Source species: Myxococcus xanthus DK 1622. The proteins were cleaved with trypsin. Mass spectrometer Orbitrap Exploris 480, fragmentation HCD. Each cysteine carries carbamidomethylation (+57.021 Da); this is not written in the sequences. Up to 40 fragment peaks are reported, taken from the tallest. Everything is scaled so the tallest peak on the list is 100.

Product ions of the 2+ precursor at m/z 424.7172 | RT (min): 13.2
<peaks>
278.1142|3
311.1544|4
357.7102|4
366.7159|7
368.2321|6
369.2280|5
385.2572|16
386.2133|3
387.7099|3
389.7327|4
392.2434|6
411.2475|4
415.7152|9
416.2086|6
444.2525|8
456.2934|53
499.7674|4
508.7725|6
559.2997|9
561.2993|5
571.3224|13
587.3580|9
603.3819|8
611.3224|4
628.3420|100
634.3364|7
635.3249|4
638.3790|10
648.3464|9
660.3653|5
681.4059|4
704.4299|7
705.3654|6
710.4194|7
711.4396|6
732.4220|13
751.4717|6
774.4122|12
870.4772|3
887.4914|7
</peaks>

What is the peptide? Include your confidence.
GYGDAPIR
Confidence: 99%

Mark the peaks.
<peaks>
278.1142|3 b3+
311.1544|4 none
357.7102|4 none
366.7159|7 none
368.2321|6 y3-NH3+
369.2280|5 none
385.2572|16 y3+
386.2133|3 none
387.7099|3 none
389.7327|4 none
392.2434|6 none
411.2475|4 none
415.7152|9 precursor-H2O++
416.2086|6 precursor-NH3++
444.2525|8 none
456.2934|53 y4+
499.7674|4 none
508.7725|6 none
559.2997|9 none
561.2993|5 none
571.3224|13 y5+
587.3580|9 none
603.3819|8 none
611.3224|4 y6-NH3+
628.3420|100 y6+
634.3364|7 none
635.3249|4 none
638.3790|10 none
648.3464|9 none
660.3653|5 none
681.4059|4 none
704.4299|7 none
705.3654|6 none
710.4194|7 none
711.4396|6 none
732.4220|13 none
751.4717|6 none
774.4122|12 none
870.4772|3 none
887.4914|7 none
</peaks>

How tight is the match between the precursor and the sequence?
Calculation gives m/z 424.7167, hence an error of +1.2 ppm.

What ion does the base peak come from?
m/z: 628.3420 | Ion: y6+ | Description: the last 6 residues (GDAPIR), charge 1+

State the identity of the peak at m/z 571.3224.
What appears at m/z 571.3224 is y5+, namely the last 5 residues (DAPIR), charge 1+.